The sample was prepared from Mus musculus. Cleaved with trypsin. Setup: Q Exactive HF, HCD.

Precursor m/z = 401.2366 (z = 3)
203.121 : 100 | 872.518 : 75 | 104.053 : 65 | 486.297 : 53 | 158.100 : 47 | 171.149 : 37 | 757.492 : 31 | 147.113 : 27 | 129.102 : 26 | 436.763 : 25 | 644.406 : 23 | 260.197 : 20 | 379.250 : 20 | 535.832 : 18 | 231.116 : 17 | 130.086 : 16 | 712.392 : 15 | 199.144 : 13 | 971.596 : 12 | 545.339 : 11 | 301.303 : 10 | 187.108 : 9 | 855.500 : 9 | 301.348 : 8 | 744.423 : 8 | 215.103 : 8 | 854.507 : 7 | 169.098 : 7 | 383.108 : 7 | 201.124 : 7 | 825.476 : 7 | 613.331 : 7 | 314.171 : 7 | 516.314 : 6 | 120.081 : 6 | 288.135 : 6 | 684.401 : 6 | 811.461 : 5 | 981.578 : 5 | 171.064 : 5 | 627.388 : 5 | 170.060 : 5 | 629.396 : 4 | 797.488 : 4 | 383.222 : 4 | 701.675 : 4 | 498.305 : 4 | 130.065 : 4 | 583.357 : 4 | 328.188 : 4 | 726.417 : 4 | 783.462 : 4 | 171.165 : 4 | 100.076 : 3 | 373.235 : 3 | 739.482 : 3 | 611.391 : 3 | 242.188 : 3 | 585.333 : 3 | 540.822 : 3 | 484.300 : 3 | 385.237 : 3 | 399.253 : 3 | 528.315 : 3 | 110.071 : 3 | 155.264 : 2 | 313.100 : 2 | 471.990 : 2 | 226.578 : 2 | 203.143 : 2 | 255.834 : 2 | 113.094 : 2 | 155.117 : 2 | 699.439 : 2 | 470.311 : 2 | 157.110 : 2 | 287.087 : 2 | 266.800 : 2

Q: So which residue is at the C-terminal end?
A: Lysine, symbol K.

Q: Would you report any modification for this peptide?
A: None to report.

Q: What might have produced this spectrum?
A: MVVDIVRELK
Assignment confidence: 99%

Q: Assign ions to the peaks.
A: 203.121 [a2], 872.518 [y7], 104.053 [immonium M], 486.297 [y8 2+], 171.149 [int. VV-CO], 757.492 [y6], 147.113 [y1], 129.102 [y1-H2O], 436.763 [y7 2+], 644.406 [y5], 260.197 [y2], 379.250 [y6 2+], 535.832 [y9 2+], 231.116 [b2], 130.086 [y1-NH3], 199.144 [int. VV], 971.596 [y8], 545.339 [y4], 187.108 [int. VD-CO], 855.500 [y7-NH3], 215.103 [int. VD], 854.507 [y7-H2O], 314.171 [int. VVD], 627.388 [y5-NH3], 498.305 [int. IVRE], 328.188 [int. VDI], 739.482 [y6-H2O], 242.188 [y2-H2O], 528.315 [y4-NH3]

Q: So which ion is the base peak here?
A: The m/z 203.121 peak is a2, meaning the first 2 residues (MV), charge 1+, minus CO.

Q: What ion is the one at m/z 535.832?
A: For m/z 535.832, the assignment is y9 2+: the last 9 residues (VVDIVRELK), charge 2+.

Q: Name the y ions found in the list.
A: y1, y2, y4, y5, y6, y7, y8 and y9.